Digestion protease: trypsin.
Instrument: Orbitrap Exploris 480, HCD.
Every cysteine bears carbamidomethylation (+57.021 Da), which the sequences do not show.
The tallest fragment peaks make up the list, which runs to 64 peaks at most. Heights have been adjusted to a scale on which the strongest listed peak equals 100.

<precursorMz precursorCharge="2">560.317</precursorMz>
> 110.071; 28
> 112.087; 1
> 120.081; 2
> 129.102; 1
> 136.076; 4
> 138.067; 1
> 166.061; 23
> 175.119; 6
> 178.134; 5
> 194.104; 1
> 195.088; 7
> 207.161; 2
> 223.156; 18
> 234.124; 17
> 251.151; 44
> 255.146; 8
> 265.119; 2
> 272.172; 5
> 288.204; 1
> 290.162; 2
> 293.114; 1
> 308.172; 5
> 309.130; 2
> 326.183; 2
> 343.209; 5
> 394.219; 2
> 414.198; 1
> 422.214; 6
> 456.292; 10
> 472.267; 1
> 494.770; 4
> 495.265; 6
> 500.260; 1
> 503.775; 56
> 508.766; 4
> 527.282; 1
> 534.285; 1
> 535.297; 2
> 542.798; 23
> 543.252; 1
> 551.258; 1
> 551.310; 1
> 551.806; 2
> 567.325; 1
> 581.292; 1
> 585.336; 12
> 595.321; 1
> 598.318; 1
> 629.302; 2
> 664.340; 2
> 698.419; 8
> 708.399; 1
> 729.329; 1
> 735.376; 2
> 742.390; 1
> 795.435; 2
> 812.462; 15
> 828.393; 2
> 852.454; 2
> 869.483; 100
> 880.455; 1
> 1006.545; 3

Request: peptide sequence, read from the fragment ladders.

The precursor, m/z 560.317 with charge state 2+, has neutral mass 1118.619 Da.

y ladder from the C-terminus, baseline water + proton = 19.018:
y1 175.119: +156.101 = R
y2 272.172: +97.053 = P
y3 343.209: +71.037 = A
y4 456.292: +113.083 = L/I
y5 585.336: +129.044 = E
y6 698.419: +113.083 = L/I
y7 812.462: +114.043 = N
y8 869.483: +57.021 = G
y9 1006.545: +137.062 = H
Mass difference, last y ion to MH+: 113.08 = L/I

b ladder from the N-terminus, baseline proton = 1.007:
b2 251.151: +250.144 = a gap that could be H + L/I
b3 308.172: +57.021 = G
b4 422.214: +114.042 = N
b5 535.297: +113.083 = L/I
b6 664.340: +129.043 = E

The matching peptide is LHGNIELAPR; 1118.620 Da is its calculated mass. Telling L from I takes more than these masses.

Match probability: 99%
Peaks accounted for:
110.07  imm H
112.09  imm R-NH3
175.12  y(1)
195.09  internal-HG
223.16  a(2)
251.15  b(2)
255.15  y(2)-NH3
272.17  y(2)
290.16  b(3)-H2O
308.17  b(3)
309.13  internal-HGN
326.18  y(3)-NH3
343.21  y(3)
394.22  a(4)
414.20  internal-GNIE
422.21  b(4)
456.29  y(4)
494.77  y(9)-H2O(2+)
495.27  y(9)-NH3(2+)
503.78  y(9)(2+)
535.30  b(5)
551.31  parent-H2O(2+)
551.81  parent-NH3(2+)
567.33  y(5)-H2O
585.34  y(5)
664.34  b(6)
698.42  y(6)
795.44  y(7)-NH3
812.46  y(7)
852.45  y(8)-NH3
869.48  y(8)
1006.55  y(9)